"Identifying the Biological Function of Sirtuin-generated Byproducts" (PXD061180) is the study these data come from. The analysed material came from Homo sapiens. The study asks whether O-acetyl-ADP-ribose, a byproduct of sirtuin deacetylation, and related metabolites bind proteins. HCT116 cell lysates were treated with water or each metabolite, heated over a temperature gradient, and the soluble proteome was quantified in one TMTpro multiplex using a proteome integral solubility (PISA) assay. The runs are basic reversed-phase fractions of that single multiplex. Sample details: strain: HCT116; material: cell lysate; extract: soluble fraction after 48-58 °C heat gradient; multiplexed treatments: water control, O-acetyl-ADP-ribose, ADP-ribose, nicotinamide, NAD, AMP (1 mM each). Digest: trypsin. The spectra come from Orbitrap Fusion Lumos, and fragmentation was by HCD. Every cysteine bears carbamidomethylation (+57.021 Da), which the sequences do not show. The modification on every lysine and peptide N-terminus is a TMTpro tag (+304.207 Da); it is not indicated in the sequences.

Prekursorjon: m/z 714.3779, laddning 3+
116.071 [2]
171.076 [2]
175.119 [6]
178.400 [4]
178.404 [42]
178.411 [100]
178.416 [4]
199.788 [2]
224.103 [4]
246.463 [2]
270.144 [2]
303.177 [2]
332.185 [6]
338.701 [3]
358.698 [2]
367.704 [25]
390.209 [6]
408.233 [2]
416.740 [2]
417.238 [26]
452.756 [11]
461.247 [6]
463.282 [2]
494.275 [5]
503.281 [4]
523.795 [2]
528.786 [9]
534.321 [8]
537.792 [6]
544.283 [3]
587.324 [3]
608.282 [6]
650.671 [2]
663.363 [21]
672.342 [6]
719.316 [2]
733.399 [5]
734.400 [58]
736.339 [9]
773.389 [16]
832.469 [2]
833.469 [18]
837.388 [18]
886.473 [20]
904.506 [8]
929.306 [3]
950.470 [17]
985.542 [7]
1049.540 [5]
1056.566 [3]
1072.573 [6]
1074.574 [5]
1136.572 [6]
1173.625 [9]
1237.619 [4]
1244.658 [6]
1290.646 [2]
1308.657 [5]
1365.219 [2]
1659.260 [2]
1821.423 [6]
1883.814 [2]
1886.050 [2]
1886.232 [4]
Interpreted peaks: {"y1 +R": 175.119, "y2 +Q": 303.177, "y3 +S": 390.209, "y4 +A": 461.247, "y5 +M(ox)": 608.282, "y6 +Q": 736.339, "y7 +T": 837.388, "y8 +L": 950.470, "y9 +V": 1049.540, "y10 +S": 1136.572, "y11 +T": 1237.619, "y12 +A": 1308.657, "b2 +SA": 463.282, "b3 +A": 534.321, "b4 +E": 663.363, "b5 +A": 734.400, "b6 +V": 833.469, "b7 +A": 904.506, "y5-CH4SO": 544.283, "y6-CH4SO": 672.342, "y6-NH3": 719.316, "y7-CH4SO": 773.389, "y8-CH4SO": 886.473, "y9-CH4SO": 985.542, "y10-CH4SO": 1072.573, "y11-CH4SO": 1173.625, "y12-CH4SO": 1244.658, "y12-H2O": 1290.646, "b9-H2O": 1074.574}
Candidate: SAAEAVATSVLTQM(ox)ASQR (firm)
PTMs: oxidation on M14 | Formula: C82[13C]7H154N24[15N]2O32S | Theoretical neutral mass: 2140.1119 Da | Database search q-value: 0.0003 | Protein's organism: Homo sapiens | Neutral mass: 2140.112 Da | Residues the ladder does not order: S1-A2